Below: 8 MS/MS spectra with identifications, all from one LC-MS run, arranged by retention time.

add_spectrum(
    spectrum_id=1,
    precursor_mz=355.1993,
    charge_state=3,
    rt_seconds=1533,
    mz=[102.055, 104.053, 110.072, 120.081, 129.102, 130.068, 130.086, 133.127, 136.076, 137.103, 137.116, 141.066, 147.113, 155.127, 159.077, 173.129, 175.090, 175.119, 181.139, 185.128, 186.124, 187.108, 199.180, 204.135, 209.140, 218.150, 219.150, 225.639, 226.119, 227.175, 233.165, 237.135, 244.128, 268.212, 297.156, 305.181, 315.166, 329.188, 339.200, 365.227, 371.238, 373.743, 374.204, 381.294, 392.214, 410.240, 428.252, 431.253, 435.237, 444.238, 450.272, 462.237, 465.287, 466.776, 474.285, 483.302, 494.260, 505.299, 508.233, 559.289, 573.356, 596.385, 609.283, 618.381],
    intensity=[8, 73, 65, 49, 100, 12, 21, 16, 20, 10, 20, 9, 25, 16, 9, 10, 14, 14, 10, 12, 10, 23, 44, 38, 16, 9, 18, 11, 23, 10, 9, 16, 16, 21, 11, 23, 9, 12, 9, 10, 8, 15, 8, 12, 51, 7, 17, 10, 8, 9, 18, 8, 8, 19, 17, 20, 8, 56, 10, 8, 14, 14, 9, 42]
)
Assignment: MADKILSTGK
Estimated confidence: 0.99
Theoretical neutral mass: 1062.5743 Da; Species: Homo sapiens
Fragment matches:
104.053	imm(M)
129.102	y(1)-H2O
130.086	y(1)-NH3
147.113	y(1)
175.090	a(2)
186.124	y(2)-H2O
187.108	y(2)-NH3
204.135	y(2)
305.181	y(3)
315.166	internal ADK
365.227	y(7)-NH3++
373.743	y(7)++
374.204	y(4)-H2O
392.214	y(4)
428.252	internal ADKI
431.253	y(8)++
466.776	y(9)++
505.299	y(5)
559.289	b(5)
618.381	y(6)

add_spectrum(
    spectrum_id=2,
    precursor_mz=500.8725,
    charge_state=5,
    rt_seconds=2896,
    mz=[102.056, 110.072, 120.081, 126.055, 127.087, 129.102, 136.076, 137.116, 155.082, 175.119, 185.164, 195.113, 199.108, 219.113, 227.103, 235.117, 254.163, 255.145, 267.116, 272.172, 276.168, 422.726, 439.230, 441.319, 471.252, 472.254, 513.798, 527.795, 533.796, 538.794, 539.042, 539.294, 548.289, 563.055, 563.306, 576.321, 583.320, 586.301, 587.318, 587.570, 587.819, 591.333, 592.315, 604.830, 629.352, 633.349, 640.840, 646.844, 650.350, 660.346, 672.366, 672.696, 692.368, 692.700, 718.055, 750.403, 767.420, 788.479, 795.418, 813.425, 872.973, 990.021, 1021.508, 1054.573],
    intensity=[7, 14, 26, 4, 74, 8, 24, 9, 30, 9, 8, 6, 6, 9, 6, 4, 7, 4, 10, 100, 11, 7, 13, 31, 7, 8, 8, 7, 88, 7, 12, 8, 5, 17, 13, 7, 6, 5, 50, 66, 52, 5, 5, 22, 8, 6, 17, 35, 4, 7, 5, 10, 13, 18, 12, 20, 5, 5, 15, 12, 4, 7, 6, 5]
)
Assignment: GPPPHELRGGPLPEPRPLMAEPR
Estimated confidence: 0.99
Theoretical neutral mass: 2499.3169 Da; Species: Homo sapiens
Fragment matches:
102.056	imm(E)
110.072	imm(H)
127.087	a(2)
155.082	b(2)
175.119	y(1)
195.113	internal PP
199.108	internal PE-CO
227.103	internal PE
235.117	internal PH
254.163	y(2)-H2O
255.145	y(2)-NH3
272.172	y(2)
471.252	b(9)++
472.254	y(4)
533.796	y(9)++
548.289	b(11)++
563.306	b(16)+++
604.830	b(12)++
629.352	y(17)+++
633.349	b(18)+++
646.844	y(11)++
672.366	y(18)+++
672.696	y(18)+++ isotope
718.055	y(19)+++
750.403	y(20)+++
795.418	y(7)-H2O
813.425	y(7)

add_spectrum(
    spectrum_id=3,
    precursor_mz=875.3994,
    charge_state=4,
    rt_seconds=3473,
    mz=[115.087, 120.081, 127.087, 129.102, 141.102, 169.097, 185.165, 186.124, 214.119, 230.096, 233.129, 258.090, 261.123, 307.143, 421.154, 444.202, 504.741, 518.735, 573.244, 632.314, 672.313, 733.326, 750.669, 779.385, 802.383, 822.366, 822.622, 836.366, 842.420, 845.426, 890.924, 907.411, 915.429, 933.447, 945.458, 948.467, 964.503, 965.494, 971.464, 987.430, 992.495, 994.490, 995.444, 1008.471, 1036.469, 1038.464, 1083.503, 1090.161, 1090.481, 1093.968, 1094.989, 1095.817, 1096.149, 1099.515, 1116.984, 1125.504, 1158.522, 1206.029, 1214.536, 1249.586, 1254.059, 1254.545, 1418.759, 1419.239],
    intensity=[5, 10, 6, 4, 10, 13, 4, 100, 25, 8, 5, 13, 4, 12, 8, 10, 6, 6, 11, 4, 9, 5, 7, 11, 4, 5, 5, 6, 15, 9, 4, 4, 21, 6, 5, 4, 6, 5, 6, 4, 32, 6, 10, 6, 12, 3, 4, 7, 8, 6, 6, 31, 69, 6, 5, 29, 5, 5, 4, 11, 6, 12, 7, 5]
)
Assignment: NVPNRYTFPC(cam)PYC(cam)PEKNFDQEGLVEHC(cam)K
Estimated confidence: 0.99
Theoretical neutral mass: 3497.5591 Da; Species: Homo sapiens
Fragment matches:
120.081	imm(F)
129.102	y(1)-H2O
186.124	a(2)
214.119	b(2)
230.096	internal PC(cam)-CO
233.129	internal PY-CO
258.090	internal PC(cam)
261.123	internal PY
307.143	y(2)
421.154	internal C(cam)PY
444.202	y(3)
573.244	y(4)
632.314	internal PNRYT
672.313	y(5)
750.669	y(18)+++
779.385	internal PNRYTF
802.383	y(13)++
836.366	y(20)+++
842.420	y(7)
845.426	b(7)
915.429	y(15)++
964.503	a(8)
971.464	y(8)
992.495	b(8)
995.444	y(16)++
1095.817	y(26)+++
1096.149	y(26)+++ isotope
1099.515	y(9)
1116.984	y(18)-NH3++
1125.504	y(18)++
1214.536	y(10)
1249.586	b(10)

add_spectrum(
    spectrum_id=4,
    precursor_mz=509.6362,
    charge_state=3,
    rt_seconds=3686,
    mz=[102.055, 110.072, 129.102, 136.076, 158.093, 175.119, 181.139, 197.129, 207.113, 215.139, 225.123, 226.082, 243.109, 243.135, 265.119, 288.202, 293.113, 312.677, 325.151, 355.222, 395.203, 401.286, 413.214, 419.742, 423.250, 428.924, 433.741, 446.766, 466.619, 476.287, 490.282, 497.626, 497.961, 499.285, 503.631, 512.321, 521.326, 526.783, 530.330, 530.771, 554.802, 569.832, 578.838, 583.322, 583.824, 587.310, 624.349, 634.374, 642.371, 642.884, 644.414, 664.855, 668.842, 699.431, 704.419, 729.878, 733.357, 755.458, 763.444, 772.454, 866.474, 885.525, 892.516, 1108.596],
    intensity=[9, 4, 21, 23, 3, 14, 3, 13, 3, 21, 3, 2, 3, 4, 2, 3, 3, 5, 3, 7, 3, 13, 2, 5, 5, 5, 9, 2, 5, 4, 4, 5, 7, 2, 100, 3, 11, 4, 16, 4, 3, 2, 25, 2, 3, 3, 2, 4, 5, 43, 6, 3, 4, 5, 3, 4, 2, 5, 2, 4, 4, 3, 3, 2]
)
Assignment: ELKDRLELELLR
Estimated confidence: 0.99
Theoretical neutral mass: 1525.8828 Da; Species: Homo sapiens
Fragment matches:
102.055	a(1)
158.093	y(1)-NH3
175.119	y(1)
215.139	a(2)
225.123	b(2)-H2O
243.135	b(2)
288.202	y(2)
312.677	b(5)-H2O++
401.286	y(3)
428.924	y(10)+++
433.741	b(7)-H2O++
466.619	y(11)+++
490.282	b(8)-H2O++
499.285	b(8)++
503.631	parent-H2O+++
512.321	y(4)-H2O
521.326	y(8)++
530.330	y(4)
554.802	b(9)-H2O++
569.832	y(9)-H2O++
578.838	y(9)++
624.349	b(5)-H2O
634.374	y(10)-NH3++
642.884	y(10)++
699.431	y(11)++
772.454	y(6)
866.474	b(7)-H2O
885.525	y(7)
1108.596	b(9)-H2O

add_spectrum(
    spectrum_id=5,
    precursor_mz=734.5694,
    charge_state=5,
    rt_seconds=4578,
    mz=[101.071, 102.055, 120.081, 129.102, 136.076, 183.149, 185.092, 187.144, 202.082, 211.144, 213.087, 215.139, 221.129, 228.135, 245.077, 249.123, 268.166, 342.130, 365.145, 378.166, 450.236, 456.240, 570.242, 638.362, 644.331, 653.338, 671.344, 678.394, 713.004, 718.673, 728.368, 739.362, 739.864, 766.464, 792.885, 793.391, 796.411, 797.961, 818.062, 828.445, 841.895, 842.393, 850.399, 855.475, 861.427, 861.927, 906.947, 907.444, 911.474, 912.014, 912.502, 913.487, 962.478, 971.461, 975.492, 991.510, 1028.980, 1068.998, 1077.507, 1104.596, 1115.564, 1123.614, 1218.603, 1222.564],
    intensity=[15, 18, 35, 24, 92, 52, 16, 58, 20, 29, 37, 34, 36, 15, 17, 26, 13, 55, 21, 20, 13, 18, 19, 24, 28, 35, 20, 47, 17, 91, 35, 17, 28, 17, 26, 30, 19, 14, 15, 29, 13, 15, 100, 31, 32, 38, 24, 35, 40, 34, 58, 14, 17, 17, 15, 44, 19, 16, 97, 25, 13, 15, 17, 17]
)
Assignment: TLQKLDEYLNSPLPDEIDENSMEDIKFSTRK
Estimated confidence: 0.99
Theoretical neutral mass: 3667.7927 Da; Species: Homo sapiens
Fragment matches:
101.071	imm(Q)
102.055	imm(E)
120.081	imm(F)
129.102	y(1)-H2O
136.076	imm(Y)
183.149	internal PL-CO
185.092	internal SP
187.144	a(2)
202.082	internal NS
211.144	internal PL
213.087	internal PD
215.139	b(2)
228.135	internal LN
245.077	internal DE
342.130	internal PDE
570.242	internal PDEID
638.362	y(5)
644.331	b(11)-H2O++
653.338	b(11)++
671.344	y(11)++
718.673	y(18)+++
728.368	y(12)++
766.464	y(6)
792.885	y(13)++
793.391	y(13)++ isotope
828.445	b(7)
841.895	y(14)-NH3++
842.393	y(14)-NH3++ isotope
850.399	y(14)++
906.947	y(15)++
907.444	y(15)++ isotope
971.461	y(16)++
991.510	b(8)
1028.980	y(17)++
1068.998	y(18)-NH3++
1077.507	y(18)++
1104.596	b(9)
1123.614	y(9)

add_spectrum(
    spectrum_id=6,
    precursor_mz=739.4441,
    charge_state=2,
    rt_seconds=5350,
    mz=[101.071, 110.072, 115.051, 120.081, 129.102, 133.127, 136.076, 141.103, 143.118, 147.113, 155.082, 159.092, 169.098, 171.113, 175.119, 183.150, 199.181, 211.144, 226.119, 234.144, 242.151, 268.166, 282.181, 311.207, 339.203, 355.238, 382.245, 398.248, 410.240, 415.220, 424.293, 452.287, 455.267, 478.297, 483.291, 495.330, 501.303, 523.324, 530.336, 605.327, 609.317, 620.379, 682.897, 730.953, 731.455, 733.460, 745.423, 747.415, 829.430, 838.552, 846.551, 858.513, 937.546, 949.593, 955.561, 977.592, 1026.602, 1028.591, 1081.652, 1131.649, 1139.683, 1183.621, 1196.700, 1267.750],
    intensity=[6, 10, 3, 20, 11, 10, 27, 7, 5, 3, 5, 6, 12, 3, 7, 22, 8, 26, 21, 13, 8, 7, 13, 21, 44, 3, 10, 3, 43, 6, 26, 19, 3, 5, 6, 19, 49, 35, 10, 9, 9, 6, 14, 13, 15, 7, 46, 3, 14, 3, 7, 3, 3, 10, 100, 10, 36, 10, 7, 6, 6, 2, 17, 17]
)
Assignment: LPAGLAPLPFPGLSK
Estimated confidence: 0.99
Theoretical neutral mass: 1476.8704 Da; Species: Homo sapiens
Fragment matches:
120.081	imm(F)
129.102	y(1)-H2O
141.103	internal PA-CO
143.118	internal GL-CO
147.113	y(1)
155.082	internal PG
169.098	internal PA
171.113	internal GL
183.150	a(2)
211.144	b(2)
226.119	internal PAG
234.144	y(2)
242.151	internal AGL
268.166	internal PGL
282.181	b(3)
311.207	a(4)
339.203	b(4)
410.240	internal PAGLA
424.293	a(5)
452.287	b(5)
455.267	internal PLPF
483.291	y(5)-H2O
495.330	a(6)
501.303	y(5)
523.324	b(6)
620.379	b(7)
682.897	y(14)++
733.460	b(8)
745.423	y(7)
858.513	y(8)
937.546	y(9)-H2O
949.593	a(10)
955.561	y(9)
977.592	b(10)
1026.602	y(10)
1131.649	b(12)
1139.683	y(11)
1196.700	y(12)
1267.750	y(13)

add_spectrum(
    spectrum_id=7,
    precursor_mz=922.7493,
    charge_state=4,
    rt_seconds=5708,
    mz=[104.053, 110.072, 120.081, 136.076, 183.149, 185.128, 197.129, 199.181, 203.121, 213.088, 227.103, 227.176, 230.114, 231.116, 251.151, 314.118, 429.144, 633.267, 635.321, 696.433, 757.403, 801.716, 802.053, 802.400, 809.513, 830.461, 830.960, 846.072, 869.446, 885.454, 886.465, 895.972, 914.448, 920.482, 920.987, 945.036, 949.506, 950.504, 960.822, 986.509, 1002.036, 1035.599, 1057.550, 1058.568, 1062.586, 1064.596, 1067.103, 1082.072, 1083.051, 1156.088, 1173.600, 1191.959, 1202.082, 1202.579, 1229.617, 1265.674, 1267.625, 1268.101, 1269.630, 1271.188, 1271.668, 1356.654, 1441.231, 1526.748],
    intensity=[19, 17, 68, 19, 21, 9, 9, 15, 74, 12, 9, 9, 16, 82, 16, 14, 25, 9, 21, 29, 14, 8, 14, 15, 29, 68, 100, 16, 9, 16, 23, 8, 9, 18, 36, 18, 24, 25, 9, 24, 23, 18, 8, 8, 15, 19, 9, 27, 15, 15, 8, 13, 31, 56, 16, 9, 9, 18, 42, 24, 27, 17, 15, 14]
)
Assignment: LLLAGVEIPEPVFFC(cam)TIEPPSLSKQPDLEHALK
Estimated confidence: 0.90
Theoretical neutral mass: 3686.9634 Da; Species: Homo sapiens
Fragment matches:
110.072	imm(H)
120.081	imm(F)
199.181	a(2)
227.176	b(2)
696.433	b(7)
809.513	b(8)
830.461	y(15)++
830.960	y(15)++ isotope
886.465	y(16)-NH3++
1002.036	y(18)++
1035.599	b(10)
1082.072	y(19)++
1265.674	y(11)

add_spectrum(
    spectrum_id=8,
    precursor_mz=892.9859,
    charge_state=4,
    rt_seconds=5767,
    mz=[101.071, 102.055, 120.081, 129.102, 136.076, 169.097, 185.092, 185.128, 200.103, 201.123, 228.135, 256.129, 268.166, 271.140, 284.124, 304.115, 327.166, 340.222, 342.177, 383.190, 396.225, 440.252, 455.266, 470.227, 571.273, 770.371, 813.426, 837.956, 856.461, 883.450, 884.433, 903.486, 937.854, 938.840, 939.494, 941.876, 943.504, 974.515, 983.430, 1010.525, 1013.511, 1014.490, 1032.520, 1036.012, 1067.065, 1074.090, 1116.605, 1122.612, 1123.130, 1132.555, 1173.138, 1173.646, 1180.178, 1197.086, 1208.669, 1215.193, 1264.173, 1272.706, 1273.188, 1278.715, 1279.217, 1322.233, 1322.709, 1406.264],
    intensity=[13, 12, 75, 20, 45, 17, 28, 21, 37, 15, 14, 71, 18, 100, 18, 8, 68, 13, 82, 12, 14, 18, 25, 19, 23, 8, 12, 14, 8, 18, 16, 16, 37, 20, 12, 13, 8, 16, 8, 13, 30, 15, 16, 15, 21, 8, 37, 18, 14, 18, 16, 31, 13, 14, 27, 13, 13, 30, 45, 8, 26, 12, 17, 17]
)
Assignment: (carb)-GVAALTSDPAVQAIVLDTASDVLDKASSLIEEAKK
Estimated confidence: 0.90
Theoretical neutral mass: 3567.8883 Da; Species: Homo sapiens
Fragment matches:
101.071	imm(Q)
102.055	imm(E)
129.102	y(1)-H2O
200.103	b(2)
268.166	internal PAV
271.140	b(3)
284.124	internal DPA
304.115	internal TSD
342.177	b(4)
396.225	internal PAVQ
440.252	y(12)+++
455.266	b(5)
937.854	y(27)+++
1010.525	y(19)++
1067.065	y(20)++
1116.605	y(21)++
1173.138	y(22)++
1173.646	y(22)++ isotope
1208.669	y(23)++
1264.173	y(24)-NH3++
1272.706	y(24)++
1322.233	y(25)++
1406.264	y(27)++

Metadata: The sample material stems from Homo sapiens. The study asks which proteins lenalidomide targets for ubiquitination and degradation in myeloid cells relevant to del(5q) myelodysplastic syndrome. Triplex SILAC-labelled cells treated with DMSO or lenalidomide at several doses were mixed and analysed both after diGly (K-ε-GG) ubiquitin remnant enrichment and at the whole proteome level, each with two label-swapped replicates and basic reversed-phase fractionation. Experimental condition: extract: whole proteome; method: triplex SILAC (light/medium/heavy), basic reversed-phase fractionation, Q Exactive; silac mix: light DMSO, medium lenalidomide 1 uM, heavy lenalidomide 10 uM; fraction: 07. For digestion, trypsin was used. MS2 fragmentation method: HCD.